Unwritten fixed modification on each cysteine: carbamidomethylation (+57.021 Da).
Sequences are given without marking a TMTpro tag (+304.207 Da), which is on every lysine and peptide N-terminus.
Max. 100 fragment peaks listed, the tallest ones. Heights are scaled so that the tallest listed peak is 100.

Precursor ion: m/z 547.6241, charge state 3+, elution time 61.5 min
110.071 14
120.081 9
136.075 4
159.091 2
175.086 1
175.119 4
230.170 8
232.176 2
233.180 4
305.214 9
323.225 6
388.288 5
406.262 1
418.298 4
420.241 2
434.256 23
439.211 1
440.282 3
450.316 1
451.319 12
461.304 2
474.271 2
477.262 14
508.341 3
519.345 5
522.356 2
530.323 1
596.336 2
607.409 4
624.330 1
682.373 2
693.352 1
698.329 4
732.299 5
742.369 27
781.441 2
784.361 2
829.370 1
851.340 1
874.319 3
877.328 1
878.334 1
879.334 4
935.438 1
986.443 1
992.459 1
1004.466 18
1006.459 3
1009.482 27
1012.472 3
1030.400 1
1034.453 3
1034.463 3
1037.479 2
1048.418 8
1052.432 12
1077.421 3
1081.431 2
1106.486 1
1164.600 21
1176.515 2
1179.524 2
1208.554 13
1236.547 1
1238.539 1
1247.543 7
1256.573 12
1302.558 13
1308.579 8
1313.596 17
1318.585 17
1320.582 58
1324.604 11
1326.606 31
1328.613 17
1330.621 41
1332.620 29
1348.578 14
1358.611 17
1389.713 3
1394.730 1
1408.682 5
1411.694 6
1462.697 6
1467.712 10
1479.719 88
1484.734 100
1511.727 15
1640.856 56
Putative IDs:
#1 GDFCVEVGK plus a sodium ion in place of a proton (+21.982 Da), site not determined, probability 40%
Ion assignments: 1640.856 parent, 1164.600 y7, 477.262 b2, 451.319 y1, 305.214 cleaved tag, 120.081 Imm-F, 607.409 y3, 1034.453 b6, 1006.459 a6, 508.341 y2, 784.361 b4, 596.336 a3, 624.330 b3

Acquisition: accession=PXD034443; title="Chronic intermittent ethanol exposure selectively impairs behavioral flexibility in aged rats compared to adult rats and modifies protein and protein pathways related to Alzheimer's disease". Sample from Rattus norvegicus. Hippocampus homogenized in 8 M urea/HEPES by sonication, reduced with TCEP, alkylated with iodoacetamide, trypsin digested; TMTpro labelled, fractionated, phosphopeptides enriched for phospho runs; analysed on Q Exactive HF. Experimental condition: material: hippocampus; time: young adult (8 weeks old at start); tmt mix: ethanol gavage and water gavage rats; fraction: 24. Protease for the digest: trypsin. The instrument in this experiment was Q Exactive HF.